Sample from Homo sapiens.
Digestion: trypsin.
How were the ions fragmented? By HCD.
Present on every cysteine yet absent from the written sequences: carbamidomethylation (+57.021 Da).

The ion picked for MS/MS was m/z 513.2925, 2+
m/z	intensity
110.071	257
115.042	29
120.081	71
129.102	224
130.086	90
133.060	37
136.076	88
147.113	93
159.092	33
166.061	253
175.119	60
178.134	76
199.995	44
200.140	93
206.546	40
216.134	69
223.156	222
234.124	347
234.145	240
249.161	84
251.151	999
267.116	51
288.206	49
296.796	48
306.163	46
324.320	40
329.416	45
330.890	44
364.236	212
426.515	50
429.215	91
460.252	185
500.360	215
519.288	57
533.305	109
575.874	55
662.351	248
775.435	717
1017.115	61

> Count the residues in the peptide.
8 residues.

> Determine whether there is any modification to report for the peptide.
No.

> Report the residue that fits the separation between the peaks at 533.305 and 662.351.
Subtraction gives 129.046, which matches the residue mass of glutamate (E) (129.043).

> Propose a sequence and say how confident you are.
LHIEWISK, probability 99%

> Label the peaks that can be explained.
H immonium (110.071), y1-H2O (129.102), y1-NH3 (130.086), y1 (147.113), W immonium (159.092), y2-H2O (216.134), a2 (223.156), y2 (234.145), b2 (251.151), b3 (364.236), internal IEW (429.215), y4 (533.305), y5 (662.351), y6 (775.435)